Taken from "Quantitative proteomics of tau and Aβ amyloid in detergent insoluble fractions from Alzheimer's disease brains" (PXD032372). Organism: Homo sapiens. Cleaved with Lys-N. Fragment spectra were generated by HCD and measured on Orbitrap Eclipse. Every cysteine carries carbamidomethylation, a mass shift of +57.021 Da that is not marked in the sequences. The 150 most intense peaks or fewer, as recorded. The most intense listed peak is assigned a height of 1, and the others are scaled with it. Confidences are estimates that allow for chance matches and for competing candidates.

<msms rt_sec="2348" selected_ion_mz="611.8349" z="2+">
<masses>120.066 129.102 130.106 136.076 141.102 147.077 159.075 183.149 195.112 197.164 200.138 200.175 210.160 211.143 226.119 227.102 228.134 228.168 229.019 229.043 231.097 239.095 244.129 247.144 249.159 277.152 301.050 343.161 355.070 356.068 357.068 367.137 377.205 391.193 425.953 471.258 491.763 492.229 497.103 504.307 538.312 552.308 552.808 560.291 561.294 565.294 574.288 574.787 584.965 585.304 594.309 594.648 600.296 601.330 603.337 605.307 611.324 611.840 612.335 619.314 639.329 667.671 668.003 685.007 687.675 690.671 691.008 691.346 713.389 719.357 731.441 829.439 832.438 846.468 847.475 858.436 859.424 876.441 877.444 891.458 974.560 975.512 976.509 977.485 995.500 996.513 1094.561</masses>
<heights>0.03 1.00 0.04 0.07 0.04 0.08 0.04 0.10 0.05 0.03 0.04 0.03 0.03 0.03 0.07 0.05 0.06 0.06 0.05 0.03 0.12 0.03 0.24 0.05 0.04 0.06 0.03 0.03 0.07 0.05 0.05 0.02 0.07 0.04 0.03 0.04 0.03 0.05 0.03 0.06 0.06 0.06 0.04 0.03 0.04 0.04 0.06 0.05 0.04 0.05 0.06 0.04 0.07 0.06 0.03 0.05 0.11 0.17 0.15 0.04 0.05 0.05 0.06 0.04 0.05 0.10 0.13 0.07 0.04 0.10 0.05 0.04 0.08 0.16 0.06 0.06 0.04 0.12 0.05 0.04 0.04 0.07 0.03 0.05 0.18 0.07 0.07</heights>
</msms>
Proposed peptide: KVYINLDKET
Assignment confidence: 99%
Precursor error: -4.3 ppm
Matched intensity: 27%
Bonds covered: 9 of 9
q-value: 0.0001
Protein match: NADH dehydrogenase [ubiquinone] iron-sulfur protein 6, mitochondrial (NDUFS6, O75380)
Organism: Homo sapiens
Measured neutral mass: 1221.655 Da
Explained peaks: y1 120.07, immonium Y 136.08, a2 200.18, b2-H2O 210.16, b2-NH3 211.14, b2 228.17, y2-H2O 231.10, internal NLD 343.16, y3 377.21, internal YIN 391.19, internal NLDK 471.26, y4 492.23, b4 504.31, b9++ 552.31, b9++ isotope 552.81, b5-NH3 601.33, y5 605.31, y6 719.36, b6 731.44, b7-NH3 829.44, y7 832.44, b7 846.47, b7 isotope 847.48, b8 974.56, y8-H2O 977.49, y8 995.50, y9 1094.56